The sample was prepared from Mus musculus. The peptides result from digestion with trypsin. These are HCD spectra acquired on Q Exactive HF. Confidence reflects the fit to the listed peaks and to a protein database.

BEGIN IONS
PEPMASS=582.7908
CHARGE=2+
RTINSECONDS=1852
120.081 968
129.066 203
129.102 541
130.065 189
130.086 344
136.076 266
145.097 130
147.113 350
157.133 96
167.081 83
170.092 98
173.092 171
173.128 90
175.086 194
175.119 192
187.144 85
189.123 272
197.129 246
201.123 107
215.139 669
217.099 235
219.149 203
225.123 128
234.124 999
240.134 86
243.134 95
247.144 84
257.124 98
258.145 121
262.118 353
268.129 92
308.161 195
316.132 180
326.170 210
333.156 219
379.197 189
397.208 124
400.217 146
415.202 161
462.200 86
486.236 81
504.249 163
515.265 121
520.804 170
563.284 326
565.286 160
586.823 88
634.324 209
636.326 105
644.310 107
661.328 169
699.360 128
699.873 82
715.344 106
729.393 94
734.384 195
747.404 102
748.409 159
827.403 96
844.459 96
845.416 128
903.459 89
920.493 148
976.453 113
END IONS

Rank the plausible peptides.
- NFAEKAPSMVA - 99%

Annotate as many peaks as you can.
120.081: imm(F) | 189.123: y2 | 234.124: a2 | 262.118: b2 | 316.132: b3-NH3 | 333.156: b3 | 400.217: AEKA internal | 415.202: PSMV internal | 462.200: b4 | 486.236: y5-H2O | 504.249: y5 | 661.328: b6 | 827.403: b8-H2O | 845.416: b8 | 903.459: y9 | 976.453: b9

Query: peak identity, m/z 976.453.
m/z 976.453: b9, the first 9 residues (NFAEKAPSM), charge 1+.

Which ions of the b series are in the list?
b2, b3, b4, b6, b8 and b9.

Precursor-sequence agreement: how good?
The calculated value is m/z 582.7895, and the resulting error is +2.2 ppm.

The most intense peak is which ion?
That peak, m/z 234.124, is a2: the first 2 residues (NF), charge 1+, minus CO.